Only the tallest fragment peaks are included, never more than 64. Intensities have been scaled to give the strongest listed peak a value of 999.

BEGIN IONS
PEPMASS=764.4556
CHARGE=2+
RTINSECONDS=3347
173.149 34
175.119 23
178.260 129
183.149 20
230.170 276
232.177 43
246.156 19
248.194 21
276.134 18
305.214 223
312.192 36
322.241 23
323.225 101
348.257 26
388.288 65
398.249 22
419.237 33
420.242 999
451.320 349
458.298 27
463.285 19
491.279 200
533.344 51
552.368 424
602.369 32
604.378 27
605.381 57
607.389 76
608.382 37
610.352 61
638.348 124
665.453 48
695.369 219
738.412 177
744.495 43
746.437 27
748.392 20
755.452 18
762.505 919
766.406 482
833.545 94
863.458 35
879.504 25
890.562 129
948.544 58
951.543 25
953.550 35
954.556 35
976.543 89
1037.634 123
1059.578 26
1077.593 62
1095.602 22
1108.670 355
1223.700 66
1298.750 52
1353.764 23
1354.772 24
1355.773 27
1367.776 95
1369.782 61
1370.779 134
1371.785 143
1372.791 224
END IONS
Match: (+304.21)-N(+0.98)AFGAPLTK(+304.21)
Conf.: 99%
Mods: a TMTpro tag on the N-terminus, deamidation on N1 and a TMTpro tag on K9
Error: +0.8 ppm
Share of listed intensity explained: 71%
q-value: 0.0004
From protein: Short-chain specific acyl-CoA dehydrogenase, mitochondrial (Acads, Q07417)
Neutral mass: 1526.897 Da
Order not shown by the fragments: none
Peak labels: {"y1": 451.320, "y2": 552.368, "y3": 665.453, "y4": 762.505, "y5": 833.545, "y6": 890.562, "y7": 1037.634, "y8": 1108.670, "b1": 420.242, "b2": 491.279, "b3": 638.348, "b4": 695.369, "b5": 766.406, "b6": 863.458, "b7": 976.543, "b8": 1077.593, "y4-H2O": 744.495, "b5-H2O": 748.392, "b8-H2O": 1059.578, "a2": 463.285, "a3": 610.352, "a5": 738.412, "a7": 948.544, "precursor-H2O^2": 755.452, "internal-AFG": 276.134, "internal-PLT": 312.192, "intact tag": 305.214}

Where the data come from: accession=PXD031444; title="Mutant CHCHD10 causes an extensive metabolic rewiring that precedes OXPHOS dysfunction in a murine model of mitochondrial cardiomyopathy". The biological material was derived from Mus musculus. Sample details: material: heart. Proteolysis: trypsin. Measured on Orbitrap Fusion Lumos (HCD).